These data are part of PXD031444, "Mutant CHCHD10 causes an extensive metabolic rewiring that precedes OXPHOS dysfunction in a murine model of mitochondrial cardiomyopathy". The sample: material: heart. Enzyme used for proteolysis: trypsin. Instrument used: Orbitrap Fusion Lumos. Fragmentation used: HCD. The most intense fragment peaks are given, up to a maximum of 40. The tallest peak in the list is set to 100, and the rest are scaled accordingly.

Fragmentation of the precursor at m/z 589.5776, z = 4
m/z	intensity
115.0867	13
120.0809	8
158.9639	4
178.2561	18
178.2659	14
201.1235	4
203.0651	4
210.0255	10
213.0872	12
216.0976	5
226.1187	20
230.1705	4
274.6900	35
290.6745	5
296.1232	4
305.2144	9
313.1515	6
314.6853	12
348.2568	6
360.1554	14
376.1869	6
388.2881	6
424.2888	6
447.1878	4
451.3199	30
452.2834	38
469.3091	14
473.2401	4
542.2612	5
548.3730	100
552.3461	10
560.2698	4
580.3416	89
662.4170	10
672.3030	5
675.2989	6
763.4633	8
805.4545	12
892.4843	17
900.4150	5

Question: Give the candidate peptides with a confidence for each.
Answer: {"(tmtpro)-FQPQSPDFLDITNPK(tmtpro)": 0.99}

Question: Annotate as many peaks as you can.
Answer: {"imm. F": 120.08, "internal PD": 213.09, "internal QS": 216.10, "internal QP": 226.12, "y2^2": 274.69, "cleaved tag": 305.21, "internal PQS": 313.15, "internal PDF": 360.16, "internal DFL": 376.19, "a1": 424.29, "internal SPDF": 447.19, "y1": 451.32, "b1": 452.28, "internal PDFL": 473.24, "y2": 548.37, "a2": 552.35, "b2": 580.34, "y3": 662.42, "internal PQSPDF": 672.30, "y4": 763.46, "b4": 805.45, "b5": 892.48}

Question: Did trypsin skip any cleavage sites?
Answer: No.

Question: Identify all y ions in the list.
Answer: y1, y2, y3 and y4.

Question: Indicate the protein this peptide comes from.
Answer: Ubiquitin recognition factor in ER-associated degradation protein 1 (Ufd1, P70362), residues 125 to 139.

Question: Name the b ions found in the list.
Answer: b1, b2, b4 and b5.